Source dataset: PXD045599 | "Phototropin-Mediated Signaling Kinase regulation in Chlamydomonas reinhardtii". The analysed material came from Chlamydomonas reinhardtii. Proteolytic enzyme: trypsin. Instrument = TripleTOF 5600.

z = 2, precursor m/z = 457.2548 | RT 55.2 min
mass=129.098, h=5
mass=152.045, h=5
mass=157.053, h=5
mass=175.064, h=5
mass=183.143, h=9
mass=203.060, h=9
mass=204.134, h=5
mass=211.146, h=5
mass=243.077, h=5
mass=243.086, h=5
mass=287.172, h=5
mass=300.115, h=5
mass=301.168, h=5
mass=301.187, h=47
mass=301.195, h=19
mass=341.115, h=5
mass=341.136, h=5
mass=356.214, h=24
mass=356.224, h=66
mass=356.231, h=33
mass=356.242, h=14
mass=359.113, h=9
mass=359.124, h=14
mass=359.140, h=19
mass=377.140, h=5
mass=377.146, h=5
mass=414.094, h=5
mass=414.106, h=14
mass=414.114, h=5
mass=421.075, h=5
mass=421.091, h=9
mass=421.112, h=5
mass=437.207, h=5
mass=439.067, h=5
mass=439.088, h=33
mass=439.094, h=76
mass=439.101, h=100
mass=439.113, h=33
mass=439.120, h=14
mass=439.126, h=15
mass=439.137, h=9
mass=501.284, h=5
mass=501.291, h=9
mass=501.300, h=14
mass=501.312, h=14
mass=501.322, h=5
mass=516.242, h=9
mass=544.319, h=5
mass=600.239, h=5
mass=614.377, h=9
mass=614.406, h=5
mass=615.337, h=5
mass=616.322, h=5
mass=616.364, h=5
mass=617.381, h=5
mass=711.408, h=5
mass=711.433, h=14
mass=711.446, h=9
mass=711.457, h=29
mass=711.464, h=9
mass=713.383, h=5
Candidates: {"SDPLSLPGK": 0.98}
Matched intensity: 19%
Bond coverage: 5 of 8
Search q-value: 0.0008
Protein match: NAD(P) transhydrogenase, mitochondrial (CHLRE_01g054500v5, A8JCP5)
Taxon: Chlamydomonas reinhardtii
Precursor neutral mass: 912.495 Da
Annotated peaks: 204.13 -> y2+, 300.12 -> b3+, 301.19 -> y3+, 356.22 -> y7++, 501.30 -> y5+, 614.38 -> y6+, 711.45 -> y7+